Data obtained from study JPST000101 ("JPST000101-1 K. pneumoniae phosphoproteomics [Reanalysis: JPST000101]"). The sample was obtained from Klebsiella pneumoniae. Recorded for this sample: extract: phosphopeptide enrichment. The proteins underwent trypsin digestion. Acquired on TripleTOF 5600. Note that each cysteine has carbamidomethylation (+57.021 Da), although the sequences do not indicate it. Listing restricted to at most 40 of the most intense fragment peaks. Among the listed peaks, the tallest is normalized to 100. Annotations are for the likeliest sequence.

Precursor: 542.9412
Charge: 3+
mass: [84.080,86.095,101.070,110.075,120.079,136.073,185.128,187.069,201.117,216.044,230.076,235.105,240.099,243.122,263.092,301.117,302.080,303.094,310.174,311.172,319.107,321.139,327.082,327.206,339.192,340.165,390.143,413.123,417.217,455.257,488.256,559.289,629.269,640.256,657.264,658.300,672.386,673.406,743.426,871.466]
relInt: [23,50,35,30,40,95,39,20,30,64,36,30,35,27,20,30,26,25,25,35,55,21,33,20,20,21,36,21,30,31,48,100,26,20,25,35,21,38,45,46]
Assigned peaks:
86.095,immonium L/I
101.070,immonium Q
230.076,b2
301.117,b3
413.123,b4-NH3
417.217,y4
455.257,int. QVVQ
488.256,y5
559.289,y6
640.256,b6-NH3
672.386,y7
743.426,y8
871.466,y9
Proposed peptides: {"NDAEQVVQALAAQGGR": "90%"}
PTMs: none; Formula: C66H111N23O25; Calculated mass: 1625.8121 Da; Error: -6.4 ppm; Share of listed intensity explained: 37%; Backbone bonds with an ion: 8 of 15; Stretches of unproven order: N1-D2, E4-V7, Q13-R16